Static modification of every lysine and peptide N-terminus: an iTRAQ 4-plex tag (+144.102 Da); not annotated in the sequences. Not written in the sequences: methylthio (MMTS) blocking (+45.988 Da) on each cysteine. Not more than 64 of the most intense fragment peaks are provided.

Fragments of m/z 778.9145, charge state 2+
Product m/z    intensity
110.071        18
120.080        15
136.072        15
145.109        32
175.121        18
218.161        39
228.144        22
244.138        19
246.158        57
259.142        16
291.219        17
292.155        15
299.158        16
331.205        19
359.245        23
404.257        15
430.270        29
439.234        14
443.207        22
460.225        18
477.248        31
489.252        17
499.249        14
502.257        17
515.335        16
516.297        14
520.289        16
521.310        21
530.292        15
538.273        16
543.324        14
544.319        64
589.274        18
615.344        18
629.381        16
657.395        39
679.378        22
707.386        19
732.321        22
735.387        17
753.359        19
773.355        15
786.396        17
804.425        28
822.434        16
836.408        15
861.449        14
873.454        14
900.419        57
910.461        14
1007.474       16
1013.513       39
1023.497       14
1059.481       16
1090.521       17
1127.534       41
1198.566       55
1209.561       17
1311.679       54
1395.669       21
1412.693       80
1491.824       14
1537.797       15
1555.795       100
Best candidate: TIANLFFENSTR - near certain, 99%
Molecular formula: C67[13C]3H109N18[15N]O21
Precursor error: +1.8 ppm
Share of listed intensity explained: 40%
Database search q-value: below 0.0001
Neutral mass: 1555.814 Da
Fragment assignments: 120.08 immonium F; 145.11 intact tag; 175.12 y(1); 218.16 a(1); 246.16 b(1); 259.14 y(2)-NH3; 359.25 b(2); 430.27 b(3); 477.25 y(4); 544.32 b(4); 657.40 b(5); 753.36 y(6); 900.42 y(7); 1013.51 y(8); 1127.53 y(9); 1198.57 y(10); 1311.68 y(11)

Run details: The specimen is from Acidithiobacillus ferrooxidans ATCC 53993. Sample details: strain: ATCC 53993; material: cells; itraq mix: control (114), adapted to 100 mM CdSO4 (115), 60 min shock in 75 mM CdSO4 (116). Protein cleavage by trypsin. Measured on TripleTOF 5600.